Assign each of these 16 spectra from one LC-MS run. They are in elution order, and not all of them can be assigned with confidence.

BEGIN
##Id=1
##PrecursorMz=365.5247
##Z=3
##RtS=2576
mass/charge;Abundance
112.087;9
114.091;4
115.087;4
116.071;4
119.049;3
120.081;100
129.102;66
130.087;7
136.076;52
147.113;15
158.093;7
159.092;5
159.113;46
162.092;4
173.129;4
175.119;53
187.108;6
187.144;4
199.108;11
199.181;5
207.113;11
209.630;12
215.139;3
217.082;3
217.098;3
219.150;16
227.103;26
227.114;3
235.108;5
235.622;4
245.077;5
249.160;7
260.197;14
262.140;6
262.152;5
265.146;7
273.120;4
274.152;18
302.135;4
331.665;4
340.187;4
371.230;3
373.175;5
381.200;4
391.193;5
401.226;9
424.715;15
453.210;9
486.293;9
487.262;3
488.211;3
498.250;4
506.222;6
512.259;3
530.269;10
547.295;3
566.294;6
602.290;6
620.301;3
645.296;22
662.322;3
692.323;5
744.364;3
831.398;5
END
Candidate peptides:
1) VFSVDESRR 0.99
Intensity explained: 53%
Bond coverage: 7 of 8
Marked peaks: {"120.081": "imm(F)", "175.119": "y1+", "159.113": "internal SV-CO", "645.296": "y5-NH3+", "274.152": "y4++", "219.150": "a2+", "424.715": "y7++", "209.630": "y3++", "207.113": "internal FS-CO", "401.226": "y3-NH3+", "112.087": "imm(R-NH3)", "158.093": "y1-NH3+", "265.146": "y4-H2O++", "187.108": "internal SV", "235.108": "internal FS", "831.398": "y7-NH3+", "245.077": "internal DE", "381.200": "y6++", "498.250": "y8++", "302.135": "internal SVD", "331.665": "y5++", "547.295": "y4+", "662.322": "y5+", "744.364": "y6-NH3+", "488.211": "internal DESR", "217.082": "internal ES", "217.098": "internal FS-H2O"}

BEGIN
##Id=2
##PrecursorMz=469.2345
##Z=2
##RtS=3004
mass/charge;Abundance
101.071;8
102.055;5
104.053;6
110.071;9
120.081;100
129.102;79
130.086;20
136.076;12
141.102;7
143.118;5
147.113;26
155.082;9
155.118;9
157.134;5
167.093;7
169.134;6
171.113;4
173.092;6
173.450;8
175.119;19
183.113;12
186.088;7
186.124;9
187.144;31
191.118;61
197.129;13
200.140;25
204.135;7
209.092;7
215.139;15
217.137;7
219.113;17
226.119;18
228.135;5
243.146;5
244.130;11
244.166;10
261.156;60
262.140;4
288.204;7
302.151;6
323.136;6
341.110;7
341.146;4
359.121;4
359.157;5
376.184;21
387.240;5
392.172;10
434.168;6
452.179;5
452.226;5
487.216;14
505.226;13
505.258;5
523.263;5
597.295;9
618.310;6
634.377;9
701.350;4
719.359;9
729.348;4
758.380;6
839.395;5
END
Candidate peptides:
1) AFTIENDK 0.99
Intensity explained: 48%
Bond coverage: 6 of 7
Marked peaks: {"120.081": "imm(F)", "129.102": "y1-H2O+", "191.118": "a2+", "147.113": "y1+", "376.184": "y3+", "130.086": "y1-NH3+", "219.113": "b2+", "487.216": "y4-H2O+", "505.226": "y4+", "244.130": "y2-H2O+", "719.359": "y6+", "341.110": "internal END-H2O", "618.310": "y5+", "302.151": "b3-H2O+", "102.055": "imm(E)", "359.157": "y3-NH3+", "262.140": "y2+", "359.121": "internal END", "701.350": "y6-H2O+"}

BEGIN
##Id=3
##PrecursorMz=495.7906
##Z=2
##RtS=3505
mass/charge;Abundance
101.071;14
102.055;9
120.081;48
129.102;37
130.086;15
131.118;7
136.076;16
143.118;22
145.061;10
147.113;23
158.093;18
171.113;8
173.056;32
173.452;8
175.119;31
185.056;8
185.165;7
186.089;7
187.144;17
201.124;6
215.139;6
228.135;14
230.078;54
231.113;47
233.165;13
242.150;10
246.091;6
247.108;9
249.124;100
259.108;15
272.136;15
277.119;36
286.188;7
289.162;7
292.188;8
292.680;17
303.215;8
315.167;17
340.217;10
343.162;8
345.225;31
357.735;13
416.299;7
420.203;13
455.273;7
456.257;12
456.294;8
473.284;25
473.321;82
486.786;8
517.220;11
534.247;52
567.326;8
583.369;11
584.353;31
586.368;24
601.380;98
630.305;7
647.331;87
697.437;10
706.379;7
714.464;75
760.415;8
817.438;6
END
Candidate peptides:
1) EFLQGLRK 0.99
Intensity explained: 53%
Bond coverage: 6 of 7
Marked peaks: {"249.124": "a2+", "601.380": "y5+", "473.321": "y4+", "714.464": "y6+", "120.081": "imm(F)", "129.102": "y1-H2O+", "277.119": "b2+", "584.353": "y5-NH3+", "147.113": "y1+", "143.118": "internal GL-CO", "158.093": "internal QG-CO", "292.680": "y5-NH3++", "130.086": "y1-NH3+", "259.108": "b2-H2O+", "101.071": "imm(Q)", "357.735": "y6++", "697.437": "y6-NH3+", "242.150": "internal LQ", "102.055": "a1+", "171.113": "internal GL", "456.294": "y4-NH3+", "303.215": "y2+", "486.786": "precursor-H2O++", "186.089": "internal QG", "416.299": "y3+", "286.188": "y2-NH3+", "455.273": "internal QGLR"}
Probably co-isolated: DGGIINMNR/2 at m/z 495.25, with b2+ 173.056, y1+ 175.119, b3+ 230.078, y2+ 289.162, b4+ 343.162, y3+ 420.203, y4+ 534.247, y5+ 647.331, y6+ 760.415, y7+ 817.438

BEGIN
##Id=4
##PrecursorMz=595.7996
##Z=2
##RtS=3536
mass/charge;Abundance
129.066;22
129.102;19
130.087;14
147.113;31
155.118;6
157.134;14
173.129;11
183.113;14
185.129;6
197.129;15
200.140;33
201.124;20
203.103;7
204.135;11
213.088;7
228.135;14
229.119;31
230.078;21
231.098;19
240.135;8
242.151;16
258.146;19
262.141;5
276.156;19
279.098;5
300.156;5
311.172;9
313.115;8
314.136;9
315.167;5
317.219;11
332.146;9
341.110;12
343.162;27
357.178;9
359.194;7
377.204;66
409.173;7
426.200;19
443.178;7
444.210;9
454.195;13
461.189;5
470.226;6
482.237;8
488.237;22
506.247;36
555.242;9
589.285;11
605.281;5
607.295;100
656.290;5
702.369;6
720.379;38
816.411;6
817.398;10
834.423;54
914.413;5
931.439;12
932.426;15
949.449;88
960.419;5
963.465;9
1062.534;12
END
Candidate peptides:
1) GALDNLTETEK 0.99
Intensity explained: 81%
Bond coverage: 9 of 10
Marked peaks: {"607.295": "y5+", "949.449": "y8+", "377.204": "y3+", "834.423": "y7+", "720.379": "y6+", "506.247": "y4+", "200.140": "internal NL-CO", "229.119": "internal LD", "147.113": "y1+", "343.162": "internal LDN", "129.066": "b2+", "488.237": "y4-H2O+", "230.078": "internal DN", "201.124": "internal LD-CO", "276.156": "y2+", "231.098": "internal TE", "129.102": "y1-H2O+", "258.146": "y2-H2O+", "242.151": "b3+", "932.426": "y8-NH3+", "157.134": "internal AL-CO", "130.087": "y1-NH3+", "228.135": "internal NL", "454.195": "b5-NH3+", "1062.534": "y9+", "931.439": "y8-H2O+", "589.285": "y5-H2O+", "817.398": "y7-NH3+", "444.210": "internal DNLT", "314.136": "internal TET-H2O", "357.178": "b4+", "332.146": "internal TET", "359.194": "y3-H2O+", "213.088": "internal TE-H2O", "203.103": "internal TE-CO", "702.369": "y6-H2O+", "185.129": "internal AL", "816.411": "y7-H2O+", "461.189": "internal TETE", "300.156": "internal ALD"}

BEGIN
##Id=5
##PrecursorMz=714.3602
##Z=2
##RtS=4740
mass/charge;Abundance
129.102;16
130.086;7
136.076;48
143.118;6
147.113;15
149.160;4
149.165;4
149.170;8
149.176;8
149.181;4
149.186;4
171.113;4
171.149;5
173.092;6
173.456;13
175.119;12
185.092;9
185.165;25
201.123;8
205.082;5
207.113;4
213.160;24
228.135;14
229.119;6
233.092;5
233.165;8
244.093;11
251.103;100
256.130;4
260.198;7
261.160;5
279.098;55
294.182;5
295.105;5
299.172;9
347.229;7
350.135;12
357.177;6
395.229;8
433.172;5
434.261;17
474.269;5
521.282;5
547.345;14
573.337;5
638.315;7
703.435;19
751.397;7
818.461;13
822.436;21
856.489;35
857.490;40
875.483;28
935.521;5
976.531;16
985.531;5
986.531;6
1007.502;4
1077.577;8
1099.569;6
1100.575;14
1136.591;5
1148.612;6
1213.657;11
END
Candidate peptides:
1) GAYSNIALNETFK 0.98
Intensity explained: 18%
Bond coverage: 8 of 12
Marked peaks: {"136.076": "imm(Y)", "822.436": "y7+", "129.102": "y1-H2O+", "147.113": "y1+", "395.229": "y3+", "638.315": "y5+", "130.086": "y1-NH3+", "751.397": "y6+", "294.182": "y2+", "935.521": "y8+", "1136.591": "y10+"}
Probably co-isolated: DYATTGDGVLSSLK/2 at m/z 713.86, with y2+ 260.198, b2+ 279.098, y3+ 347.229, b3+ 350.135, y4+ 434.261, y5+ 547.345, y7+ 703.435, y8+ 818.461, y9+ 875.483, y10+ 976.531, y11+ 1077.577, y12+ 1148.612

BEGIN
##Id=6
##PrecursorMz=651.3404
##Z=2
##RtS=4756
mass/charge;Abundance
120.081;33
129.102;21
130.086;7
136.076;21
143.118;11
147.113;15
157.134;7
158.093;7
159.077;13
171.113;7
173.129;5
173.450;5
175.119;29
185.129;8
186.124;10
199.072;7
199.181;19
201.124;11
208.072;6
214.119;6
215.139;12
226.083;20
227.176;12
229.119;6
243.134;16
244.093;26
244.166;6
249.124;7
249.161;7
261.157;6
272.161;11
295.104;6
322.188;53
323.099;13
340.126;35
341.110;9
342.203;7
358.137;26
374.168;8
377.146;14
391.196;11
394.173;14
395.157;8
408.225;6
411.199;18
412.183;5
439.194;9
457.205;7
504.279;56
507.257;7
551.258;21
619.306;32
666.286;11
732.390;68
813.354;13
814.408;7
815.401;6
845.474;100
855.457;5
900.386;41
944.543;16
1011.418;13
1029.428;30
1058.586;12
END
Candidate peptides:
1) ENNVIIDISER 0.99
Intensity explained: 51%
Bond coverage: 8 of 10
Marked peaks: {"845.474": "y7+", "732.390": "y6+", "504.279": "y4+", "340.126": "b3-H2O+", "619.306": "y5+", "175.119": "y1+", "244.093": "b2+", "358.137": "b3+", "226.083": "b2-H2O+", "199.181": "internal II-CO", "944.543": "y8+", "1058.586": "y9+", "227.176": "internal II", "201.124": "internal IS", "391.196": "y3+", "186.124": "internal NV-CO", "341.110": "b3-NH3+", "439.194": "b4-H2O+", "374.168": "y3-NH3+", "457.205": "b4+", "342.203": "internal IID", "158.093": "y1-NH3+", "214.119": "internal NV", "229.119": "internal ID", "173.129": "internal IS-CO"}
Probably co-isolated: TGIESFDNDFR/2 at m/z 650.79, with b2+ 159.077, b3+ 272.161, y2+ 322.188, y4+ 551.258, y5+ 666.286, y6+ 813.354, y7+ 900.386, y8+ 1029.428

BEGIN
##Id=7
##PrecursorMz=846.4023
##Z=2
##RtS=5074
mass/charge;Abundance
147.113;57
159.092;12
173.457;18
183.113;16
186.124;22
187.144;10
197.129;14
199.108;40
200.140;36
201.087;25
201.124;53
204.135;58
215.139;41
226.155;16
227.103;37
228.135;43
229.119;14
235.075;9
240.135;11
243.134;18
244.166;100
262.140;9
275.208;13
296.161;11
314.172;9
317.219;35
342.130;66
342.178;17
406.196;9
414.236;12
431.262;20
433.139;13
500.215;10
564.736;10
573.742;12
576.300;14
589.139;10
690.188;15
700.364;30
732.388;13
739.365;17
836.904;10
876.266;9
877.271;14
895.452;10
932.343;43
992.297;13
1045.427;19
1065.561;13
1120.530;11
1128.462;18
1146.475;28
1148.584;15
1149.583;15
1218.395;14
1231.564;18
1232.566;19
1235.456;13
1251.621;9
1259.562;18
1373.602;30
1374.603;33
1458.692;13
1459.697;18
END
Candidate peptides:
1) M(ox)SDTIWLEPAAANEK 0.55
Marked peaks: {"147.113": "y1+", "700.364": "y7+", "1232.566": "b11+ isotope", "1231.564": "b11+", "342.178": "y7-NH3++", "433.139": "b4-H2O+", "159.092": "imm(W)", "406.196": "y8-H2O++", "235.075": "b2+"}

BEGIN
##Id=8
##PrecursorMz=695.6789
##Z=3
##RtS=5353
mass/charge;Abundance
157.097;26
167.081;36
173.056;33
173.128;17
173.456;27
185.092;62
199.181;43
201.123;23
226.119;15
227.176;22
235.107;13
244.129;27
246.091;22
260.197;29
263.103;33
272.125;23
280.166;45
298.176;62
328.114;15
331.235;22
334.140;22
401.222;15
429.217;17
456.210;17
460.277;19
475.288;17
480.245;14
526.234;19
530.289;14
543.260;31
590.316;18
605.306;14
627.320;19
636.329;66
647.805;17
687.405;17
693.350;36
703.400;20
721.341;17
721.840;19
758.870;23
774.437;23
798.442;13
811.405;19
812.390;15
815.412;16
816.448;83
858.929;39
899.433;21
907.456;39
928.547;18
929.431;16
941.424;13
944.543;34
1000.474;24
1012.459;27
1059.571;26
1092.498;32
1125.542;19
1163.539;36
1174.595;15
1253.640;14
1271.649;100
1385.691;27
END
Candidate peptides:
1) DGVPSIMNPDDKGGLEEALK 0.99
Intensity explained: 64%
Bond coverage: 14 of 19
Marked peaks: {"1271.649": "y12+", "816.448": "y8+", "636.329": "y12++", "298.176": "internal PSI", "185.092": "internal PS", "280.166": "internal PSI-H2O", "907.456": "y17++", "858.929": "y16++", "167.081": "internal PS-H2O", "693.350": "y13++", "944.543": "y9+", "173.056": "b2+", "543.260": "internal PSIMN", "260.197": "y2+", "1385.691": "y13+", "244.129": "a3+", "157.097": "internal GV", "1059.571": "y10+", "272.125": "b3+", "201.123": "internal SI", "758.870": "y14++", "246.091": "internal MN", "331.235": "y3+", "460.277": "y4+", "627.320": "y12-H2O++", "173.128": "internal SI-CO", "429.217": "internal PSIM", "456.210": "b5+", "815.412": "y15++", "1174.595": "y11+", "328.114": "internal PDD", "530.289": "y10++", "1253.640": "y12-H2O+", "605.306": "y17+++", "798.442": "y8-H2O+"}

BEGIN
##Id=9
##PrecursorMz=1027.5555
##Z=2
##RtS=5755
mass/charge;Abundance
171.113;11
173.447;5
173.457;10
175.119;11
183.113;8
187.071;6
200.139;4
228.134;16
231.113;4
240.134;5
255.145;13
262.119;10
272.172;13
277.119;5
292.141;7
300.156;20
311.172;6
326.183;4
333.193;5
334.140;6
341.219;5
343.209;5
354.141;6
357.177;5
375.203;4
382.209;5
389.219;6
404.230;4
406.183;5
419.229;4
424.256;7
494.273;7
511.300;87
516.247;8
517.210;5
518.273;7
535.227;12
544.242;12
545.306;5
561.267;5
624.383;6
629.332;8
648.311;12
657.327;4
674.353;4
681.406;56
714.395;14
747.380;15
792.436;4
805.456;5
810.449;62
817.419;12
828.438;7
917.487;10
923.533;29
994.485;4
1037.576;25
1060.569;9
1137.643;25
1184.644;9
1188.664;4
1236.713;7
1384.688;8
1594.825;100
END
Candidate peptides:
1) VAPGHNEIVPLVNPVNAWK 0.90
Intensity explained: 11%
Bond coverage: 8 of 18
Marked peaks: {"1137.643": "y10+", "714.395": "y6+", "171.113": "b2+", "917.487": "b9+", "518.273": "y4+", "828.438": "y7+", "1236.713": "y11+", "333.193": "y2+", "404.230": "y3+"}

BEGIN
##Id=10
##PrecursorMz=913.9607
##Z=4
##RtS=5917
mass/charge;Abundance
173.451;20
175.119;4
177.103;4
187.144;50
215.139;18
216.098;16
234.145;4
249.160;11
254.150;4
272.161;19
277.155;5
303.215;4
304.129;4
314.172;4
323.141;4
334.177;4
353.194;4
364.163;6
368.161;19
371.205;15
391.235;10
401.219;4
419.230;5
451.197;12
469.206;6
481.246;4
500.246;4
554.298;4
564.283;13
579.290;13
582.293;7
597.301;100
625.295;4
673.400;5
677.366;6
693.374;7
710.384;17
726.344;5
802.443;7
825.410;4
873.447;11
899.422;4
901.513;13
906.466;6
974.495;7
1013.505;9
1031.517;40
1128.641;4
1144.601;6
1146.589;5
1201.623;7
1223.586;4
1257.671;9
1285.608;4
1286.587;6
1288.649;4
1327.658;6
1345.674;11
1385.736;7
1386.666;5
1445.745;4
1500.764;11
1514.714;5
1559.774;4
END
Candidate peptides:
1) TIGFYLGATGGTGSTVTHTGTIDVGSGIGTYIPEHSK 0.90
Intensity explained: 75%
Bond coverage: 17 of 36
Marked peaks: {"597.301": "y5+", "187.144": "a2+", "1031.517": "y9+", "368.161": "internal GFY", "272.161": "b3+", "215.139": "b2+", "710.384": "y6+", "216.098": "internal TGG", "371.205": "y3+", "564.283": "b5-H2O+", "579.290": "y5-H2O+", "451.197": "internal PEHS", "1345.674": "y13+", "249.160": "internal YL-CO", "873.447": "y7+", "391.235": "a4+", "1013.505": "y9-H2O+", "974.495": "y8+", "582.293": "b5+", "1201.623": "y11+", "677.366": "b6-H2O+", "1144.601": "y10+", "906.466": "b9-H2O+", "364.163": "internal PEH", "1327.658": "y13-H2O+", "277.155": "internal YL", "419.230": "b4+", "554.298": "a5+", "481.246": "internal IGFY", "234.145": "y2+", "334.177": "internal YLG", "177.103": "y3-H2O++", "500.246": "y4+", "353.194": "y3-H2O+", "1559.774": "y15+", "1288.649": "y12+", "254.150": "b3-H2O+"}

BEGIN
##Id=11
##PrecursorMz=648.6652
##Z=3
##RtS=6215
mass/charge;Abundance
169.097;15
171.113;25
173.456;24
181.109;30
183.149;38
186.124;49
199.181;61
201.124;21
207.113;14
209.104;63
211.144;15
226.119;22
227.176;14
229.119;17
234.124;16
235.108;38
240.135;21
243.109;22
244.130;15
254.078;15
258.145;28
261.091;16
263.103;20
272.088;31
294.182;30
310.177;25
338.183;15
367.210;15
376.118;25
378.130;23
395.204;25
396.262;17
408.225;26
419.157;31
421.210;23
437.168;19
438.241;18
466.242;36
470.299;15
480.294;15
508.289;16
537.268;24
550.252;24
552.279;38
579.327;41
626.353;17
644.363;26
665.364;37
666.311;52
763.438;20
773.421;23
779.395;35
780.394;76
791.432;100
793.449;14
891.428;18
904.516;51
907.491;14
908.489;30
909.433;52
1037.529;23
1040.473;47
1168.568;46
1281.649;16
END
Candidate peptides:
1) KLIDSSFIMEDLNQYK 0.99
Intensity explained: 34%
Bond coverage: 10 of 15
Marked peaks: {"791.432": "b7+", "780.394": "y6+", "909.433": "y7+", "904.516": "b8+", "1040.473": "y8+", "552.279": "y4+", "665.364": "y5+", "644.363": "b6+", "376.118": "internal MED", "310.177": "y2+", "421.210": "y3-NH3+", "773.421": "b7-H2O+", "763.438": "a7+", "437.168": "internal DSSF", "438.241": "y3+", "891.428": "y7-H2O+", "626.353": "b6-H2O+", "470.299": "b4+"}
Probably co-isolated: LGSIHAPIGKVDFDLDKIEENFK/4 at m/z 647.10, with b2+ 171.113, b3+ 258.145, y2+ 294.182, y3+ 408.225, b5+ 508.289, y4+ 537.268, b6+ 579.327, y5+ 666.311, y6+ 779.395, y7+ 907.491

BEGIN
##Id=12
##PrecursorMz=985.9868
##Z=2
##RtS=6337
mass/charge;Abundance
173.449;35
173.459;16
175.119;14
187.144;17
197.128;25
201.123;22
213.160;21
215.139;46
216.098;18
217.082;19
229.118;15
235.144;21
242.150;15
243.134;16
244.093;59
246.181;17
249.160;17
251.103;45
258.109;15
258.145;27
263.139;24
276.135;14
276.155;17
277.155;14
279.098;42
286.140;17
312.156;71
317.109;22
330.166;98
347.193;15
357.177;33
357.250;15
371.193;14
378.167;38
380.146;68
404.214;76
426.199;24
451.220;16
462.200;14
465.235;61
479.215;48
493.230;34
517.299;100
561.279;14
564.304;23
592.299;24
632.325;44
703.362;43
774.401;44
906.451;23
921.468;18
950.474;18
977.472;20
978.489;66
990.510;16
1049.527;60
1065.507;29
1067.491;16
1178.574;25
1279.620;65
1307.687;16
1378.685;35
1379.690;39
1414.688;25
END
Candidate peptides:
1) NEISLPLHDFLSEDDVK 0.65
Marked peaks: {"244.093": "b2+", "357.177": "b3+", "1414.688": "y12+", "426.199": "b4-H2O+", "977.472": "precursor-NH3++", "216.098": "a2+", "246.181": "y2+", "1067.491": "y9+"}

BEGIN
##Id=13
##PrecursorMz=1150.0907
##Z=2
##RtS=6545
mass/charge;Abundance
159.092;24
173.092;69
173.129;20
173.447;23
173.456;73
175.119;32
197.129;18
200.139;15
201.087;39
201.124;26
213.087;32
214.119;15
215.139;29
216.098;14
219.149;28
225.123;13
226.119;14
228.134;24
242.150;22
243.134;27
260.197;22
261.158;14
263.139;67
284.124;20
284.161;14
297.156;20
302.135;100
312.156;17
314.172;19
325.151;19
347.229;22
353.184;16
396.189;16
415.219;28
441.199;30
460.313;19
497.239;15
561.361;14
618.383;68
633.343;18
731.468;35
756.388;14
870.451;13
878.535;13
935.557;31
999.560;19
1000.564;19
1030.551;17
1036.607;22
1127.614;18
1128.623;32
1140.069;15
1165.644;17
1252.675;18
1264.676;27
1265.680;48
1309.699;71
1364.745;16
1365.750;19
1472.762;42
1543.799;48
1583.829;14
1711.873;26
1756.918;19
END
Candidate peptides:
1) TAELQGGVAYGSETGFLGTLSLK 0.99
Intensity explained: 56%
Bond coverage: 18 of 22
Marked peaks: {"302.135": "b3+", "1309.699": "y13+", "173.092": "b2+", "618.383": "y6+", "1543.799": "y15+", "1472.762": "y14+", "201.087": "internal AE", "731.468": "y7+", "935.557": "y9+", "215.139": "internal TL", "415.219": "b4+", "243.134": "internal EL", "201.124": "internal LS", "228.134": "internal GVA", "242.150": "internal LQ", "1036.607": "y10+", "347.229": "y3+", "260.197": "y2+", "284.124": "b3-H2O+", "173.129": "internal LS-CO", "1756.918": "y18+", "314.172": "internal AEL", "460.313": "y4+", "197.129": "internal TL-H2O", "1252.675": "y12+", "1165.644": "y11+", "214.119": "internal GGV", "561.361": "y5+", "756.388": "b8+", "261.158": "internal FL", "870.451": "y18-NH3++", "878.535": "y8+", "225.123": "internal EL-H2O"}

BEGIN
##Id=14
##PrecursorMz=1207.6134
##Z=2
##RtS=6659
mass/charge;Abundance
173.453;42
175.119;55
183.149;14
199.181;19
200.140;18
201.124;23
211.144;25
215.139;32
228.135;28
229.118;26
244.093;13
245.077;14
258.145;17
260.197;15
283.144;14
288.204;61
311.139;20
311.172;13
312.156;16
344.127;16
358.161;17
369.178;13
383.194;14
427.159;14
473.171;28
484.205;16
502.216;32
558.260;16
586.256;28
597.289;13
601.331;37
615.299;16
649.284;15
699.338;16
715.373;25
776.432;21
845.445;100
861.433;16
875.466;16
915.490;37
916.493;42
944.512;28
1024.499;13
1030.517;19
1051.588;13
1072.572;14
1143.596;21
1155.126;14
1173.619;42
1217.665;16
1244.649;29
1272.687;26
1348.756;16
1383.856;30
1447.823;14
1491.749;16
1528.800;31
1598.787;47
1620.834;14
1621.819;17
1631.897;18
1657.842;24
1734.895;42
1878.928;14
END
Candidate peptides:
1) GNGGGTLTVEGNLTIDSINPLTDR 0.90
Intensity explained: 22%
Bond coverage: 9 of 23
Marked peaks: {"175.119": "y1+", "916.493": "y8+ isotope", "915.490": "y8+", "601.331": "y5+", "1528.800": "y14+", "1244.649": "y11+", "715.373": "y6+", "1657.842": "y15+", "1143.596": "y10+", "1030.517": "y9+", "427.159": "b6-NH3+"}

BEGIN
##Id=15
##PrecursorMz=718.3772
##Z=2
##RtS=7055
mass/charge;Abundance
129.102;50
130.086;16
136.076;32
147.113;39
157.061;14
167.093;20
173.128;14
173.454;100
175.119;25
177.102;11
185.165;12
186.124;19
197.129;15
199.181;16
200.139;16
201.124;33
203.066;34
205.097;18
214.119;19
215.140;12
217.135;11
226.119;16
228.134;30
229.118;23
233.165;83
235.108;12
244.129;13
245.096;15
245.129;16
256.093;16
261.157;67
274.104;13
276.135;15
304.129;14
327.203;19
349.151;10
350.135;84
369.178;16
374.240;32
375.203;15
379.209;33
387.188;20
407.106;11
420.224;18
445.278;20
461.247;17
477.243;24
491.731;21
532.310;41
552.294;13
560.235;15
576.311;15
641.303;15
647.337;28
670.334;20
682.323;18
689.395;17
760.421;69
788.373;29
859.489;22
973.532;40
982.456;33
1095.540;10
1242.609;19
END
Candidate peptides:
1) SDFLDVINSALNK 0.99
Intensity explained: 29%
Bond coverage: 8 of 12
Marked peaks: {"350.135": "b3+", "261.157": "y2+", "129.102": "y1-H2O+", "532.310": "y5+", "973.532": "y9+", "147.113": "y1+", "203.066": "b2+", "374.240": "y3+", "445.278": "y4+", "327.203": "internal VIN", "130.086": "y1-NH3+", "560.235": "b5-H2O+", "244.129": "y2-NH3+"}

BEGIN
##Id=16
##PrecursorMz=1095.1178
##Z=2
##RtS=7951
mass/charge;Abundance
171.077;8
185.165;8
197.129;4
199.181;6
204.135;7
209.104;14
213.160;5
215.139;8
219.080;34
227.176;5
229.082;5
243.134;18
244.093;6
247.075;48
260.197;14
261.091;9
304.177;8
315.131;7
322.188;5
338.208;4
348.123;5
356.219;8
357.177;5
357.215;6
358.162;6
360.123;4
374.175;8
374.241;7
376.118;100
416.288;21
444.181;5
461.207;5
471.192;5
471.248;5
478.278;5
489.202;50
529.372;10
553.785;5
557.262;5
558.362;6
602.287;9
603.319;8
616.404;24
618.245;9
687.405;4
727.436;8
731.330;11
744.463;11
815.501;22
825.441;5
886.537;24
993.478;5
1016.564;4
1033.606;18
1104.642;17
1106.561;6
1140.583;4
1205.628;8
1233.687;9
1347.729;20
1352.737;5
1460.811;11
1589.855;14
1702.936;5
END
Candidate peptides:
1) HAIGVGNGTDALVIALEALGIGK 0.90
Intensity explained: 12%
Bond coverage: 10 of 22
Marked peaks: {"209.104": "b2+", "1205.628": "b13+", "603.319": "b13++", "304.177": "b3-H2O+", "374.241": "y4+", "204.135": "y2+", "1106.561": "b12+", "558.362": "y6+", "357.215": "y4-NH3+", "322.188": "b3+", "478.278": "b5+", "993.478": "b11+", "553.785": "b12++", "687.405": "y7+"}
Probably co-isolated: DMELIELNEAFAAQSLGVIK/2 at m/z 1096.07, with b2+ 247.075, y2+ 260.197, b3+ 376.118, y4+ 416.288, b4+ 489.202, y5+ 529.372, b5+ 602.287, y6+ 616.404, b6+ 731.330, y7+ 744.463, y8+ 815.501, y9+ 886.537, y10+ 1033.606, y11+ 1104.642, y12+ 1233.687, y13+ 1347.729, y14+ 1460.811, y15+ 1589.855, y16+ 1702.936

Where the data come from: The analysed material came from Fusobacterium nucleatum subsp. nucleatum ATCC 23726. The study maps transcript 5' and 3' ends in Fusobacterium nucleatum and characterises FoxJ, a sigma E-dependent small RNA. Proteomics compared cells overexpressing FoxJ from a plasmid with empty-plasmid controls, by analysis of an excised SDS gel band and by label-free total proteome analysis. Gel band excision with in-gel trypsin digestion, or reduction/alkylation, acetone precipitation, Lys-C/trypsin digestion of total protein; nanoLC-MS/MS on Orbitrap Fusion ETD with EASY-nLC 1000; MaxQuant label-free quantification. Sample conditions: strain: ATCC 23726; material: cells; genome: NZ_CP028109.1. Cleavage enzyme: trypsin. The spectra come from Orbitrap Fusion, and fragmentation was by HCD.